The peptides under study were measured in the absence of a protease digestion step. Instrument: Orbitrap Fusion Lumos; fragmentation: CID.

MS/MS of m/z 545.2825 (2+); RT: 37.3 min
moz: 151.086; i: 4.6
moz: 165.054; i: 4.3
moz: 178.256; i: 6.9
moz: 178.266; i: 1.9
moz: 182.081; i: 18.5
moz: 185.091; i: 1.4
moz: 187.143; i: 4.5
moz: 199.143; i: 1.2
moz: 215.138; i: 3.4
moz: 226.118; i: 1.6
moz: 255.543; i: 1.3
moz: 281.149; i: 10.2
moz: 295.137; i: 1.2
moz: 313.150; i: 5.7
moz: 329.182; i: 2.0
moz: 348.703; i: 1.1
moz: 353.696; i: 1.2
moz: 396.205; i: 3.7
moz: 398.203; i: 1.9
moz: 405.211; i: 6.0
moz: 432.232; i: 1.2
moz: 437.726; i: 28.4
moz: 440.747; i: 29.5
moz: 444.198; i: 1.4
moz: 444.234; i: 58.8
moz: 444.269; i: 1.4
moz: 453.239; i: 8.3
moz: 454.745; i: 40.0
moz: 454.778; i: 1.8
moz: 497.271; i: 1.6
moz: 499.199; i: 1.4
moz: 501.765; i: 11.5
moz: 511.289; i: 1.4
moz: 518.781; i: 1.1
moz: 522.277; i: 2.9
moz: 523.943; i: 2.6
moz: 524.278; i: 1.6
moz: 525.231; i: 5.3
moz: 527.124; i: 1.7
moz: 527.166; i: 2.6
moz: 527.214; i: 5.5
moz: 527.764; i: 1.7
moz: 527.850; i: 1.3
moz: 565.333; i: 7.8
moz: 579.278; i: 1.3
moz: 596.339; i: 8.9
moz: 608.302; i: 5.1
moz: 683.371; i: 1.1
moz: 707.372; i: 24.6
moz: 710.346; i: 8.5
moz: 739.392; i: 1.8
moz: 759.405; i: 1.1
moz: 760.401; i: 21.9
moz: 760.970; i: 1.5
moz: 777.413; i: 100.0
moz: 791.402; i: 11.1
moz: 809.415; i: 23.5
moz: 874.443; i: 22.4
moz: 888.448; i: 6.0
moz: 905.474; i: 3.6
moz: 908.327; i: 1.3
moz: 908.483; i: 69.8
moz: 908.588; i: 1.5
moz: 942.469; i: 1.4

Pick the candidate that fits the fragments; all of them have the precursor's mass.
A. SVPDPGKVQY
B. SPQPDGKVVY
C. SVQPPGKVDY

Choose B, SPQPDGKVVY.

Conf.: 99%
Peak identities:
- 777.413: y7
- 908.483: b9
- 444.234: y8-H2O++
- 454.745: b9++
- 809.415: b8
- 182.081: y1
- 501.765: y9++
- 791.402: b8-H2O
- 281.149: y2
- 596.339: PDGKVV internal
- 710.346: b7
- 453.239: y8++
- 565.333: y5
- 888.448: y8-NH3
- 405.211: b8++
- 313.150: b3
- 525.231: b5
- 396.205: b8-H2O++
- 905.474: y8
- 398.203: PDGK internal
- 497.271: PDGKV internal
- 226.118: PQ internal
- 185.091: b2
- 295.137: b3-H2O
- 199.143: VV internal
- 759.405: y7-H2O